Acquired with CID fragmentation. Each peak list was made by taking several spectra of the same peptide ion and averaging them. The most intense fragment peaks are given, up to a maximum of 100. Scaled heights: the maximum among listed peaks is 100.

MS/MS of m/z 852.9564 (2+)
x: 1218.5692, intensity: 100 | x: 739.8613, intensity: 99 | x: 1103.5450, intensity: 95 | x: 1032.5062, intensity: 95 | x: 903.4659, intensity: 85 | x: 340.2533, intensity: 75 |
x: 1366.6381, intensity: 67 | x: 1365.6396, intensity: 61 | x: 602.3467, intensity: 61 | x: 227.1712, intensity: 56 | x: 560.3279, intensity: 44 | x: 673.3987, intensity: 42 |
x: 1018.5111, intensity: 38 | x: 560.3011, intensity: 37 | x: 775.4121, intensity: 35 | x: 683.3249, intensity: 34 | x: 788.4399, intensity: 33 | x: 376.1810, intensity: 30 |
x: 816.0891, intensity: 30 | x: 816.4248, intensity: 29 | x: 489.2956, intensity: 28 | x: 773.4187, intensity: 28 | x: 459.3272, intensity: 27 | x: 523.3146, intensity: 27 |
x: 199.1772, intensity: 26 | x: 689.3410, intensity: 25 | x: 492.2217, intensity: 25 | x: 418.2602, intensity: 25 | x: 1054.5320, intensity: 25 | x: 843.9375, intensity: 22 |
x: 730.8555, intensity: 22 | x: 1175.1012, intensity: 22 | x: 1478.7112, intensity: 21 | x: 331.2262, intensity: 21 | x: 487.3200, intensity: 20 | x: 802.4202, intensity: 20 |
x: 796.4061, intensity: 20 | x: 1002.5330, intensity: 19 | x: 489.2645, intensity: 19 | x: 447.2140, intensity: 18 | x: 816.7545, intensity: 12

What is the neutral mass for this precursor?
1703.898 Da, obtained as 2 × (m/z − 1.00728).

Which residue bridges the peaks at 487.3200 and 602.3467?
Taking the difference yields 115.0267, in agreement with aspartate (D), residue mass 115.0269.

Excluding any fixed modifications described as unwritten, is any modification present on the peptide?
No reportable modification.

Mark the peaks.
331.2262 y3, 418.2602 y4, 489.2956 y5, 560.3279 y6, 788.4399 y8, 903.4659 y9, 1103.5450 y11, 1218.5692 y12, 1365.6396 y13, 683.3249 y13++, 1478.7112 y14, 739.8613 y14++, 796.4061 y15++, 227.1712 b2, 340.2533 b3, 487.3200 b4, 602.3467 b5, 802.4202 b7, 730.8555 y14-H2O++, 199.1772 a2, 459.3272 a4, 843.9375 precursor-H2O++, 376.1810 internal IFD, 447.2140 internal IFDA, 489.2645 internal IIFD, 1366.6381 y13 M+1

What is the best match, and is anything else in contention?
* LIIFDAEDDLAASLAK: 0.99